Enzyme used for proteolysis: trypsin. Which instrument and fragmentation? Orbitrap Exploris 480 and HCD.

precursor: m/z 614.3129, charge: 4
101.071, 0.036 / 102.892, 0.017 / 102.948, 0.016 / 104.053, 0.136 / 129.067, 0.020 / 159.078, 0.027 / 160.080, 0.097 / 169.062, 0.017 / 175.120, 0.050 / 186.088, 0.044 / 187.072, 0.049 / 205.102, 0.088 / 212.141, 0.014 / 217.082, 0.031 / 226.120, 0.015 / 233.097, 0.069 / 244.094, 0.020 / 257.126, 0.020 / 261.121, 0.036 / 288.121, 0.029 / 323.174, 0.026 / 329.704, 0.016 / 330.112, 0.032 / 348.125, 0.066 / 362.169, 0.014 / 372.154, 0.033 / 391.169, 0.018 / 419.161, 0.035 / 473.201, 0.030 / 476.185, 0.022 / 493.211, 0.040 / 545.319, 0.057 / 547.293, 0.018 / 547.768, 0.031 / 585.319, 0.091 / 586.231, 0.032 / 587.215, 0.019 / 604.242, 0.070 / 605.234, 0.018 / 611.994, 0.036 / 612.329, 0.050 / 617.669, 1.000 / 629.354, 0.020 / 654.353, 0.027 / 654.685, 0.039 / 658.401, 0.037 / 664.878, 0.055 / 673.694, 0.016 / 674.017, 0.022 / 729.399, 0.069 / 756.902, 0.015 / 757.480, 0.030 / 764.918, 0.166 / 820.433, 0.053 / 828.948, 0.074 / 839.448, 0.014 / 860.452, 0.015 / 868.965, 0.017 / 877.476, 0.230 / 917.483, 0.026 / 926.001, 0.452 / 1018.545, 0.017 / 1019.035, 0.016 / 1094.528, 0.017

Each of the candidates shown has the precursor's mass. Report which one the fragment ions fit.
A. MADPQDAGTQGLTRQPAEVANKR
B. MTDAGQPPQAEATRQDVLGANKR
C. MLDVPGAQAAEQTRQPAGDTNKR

B fits best. In terms of matched b and y ions, the counts are 1 for A, 20 for B and 1 for C.

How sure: 0.99
Assignments: 175.12 y(1), 545.32 y(5), 658.40 y(6), 329.70 y(6)++, 757.48 y(7), 629.35 y(11)++, 664.88 y(12)++, 729.40 y(13)++, 764.92 y(14)++, 828.95 y(15)++, 877.48 y(16)++, 585.32 y(16)+++, 926.00 y(17)++, 617.67 y(17)+++, 1018.55 y(19)++, 233.10 b(2), 348.13 b(3), 419.16 b(4), 476.19 b(5), 604.24 b(6), 820.43 y(15)-NH3++, 868.97 y(16)-NH3++, 917.48 y(17)-NH3++, 330.11 b(3)-H2O, 586.23 b(6)-H2O, 587.22 b(6)-NH3, 205.10 a(2), 391.17 a(4), 129.07 internal AG, 159.08 internal DA-CO, 186.09 internal GQ, 187.07 internal DA, 217.08 internal TD, 226.12 internal QP, 244.09 internal QD, 257.13 internal AGQ, 288.12 internal TDA, 323.17 internal QPP, 372.15 internal DAGQ, 101.07 imm. Q, 104.05 imm. M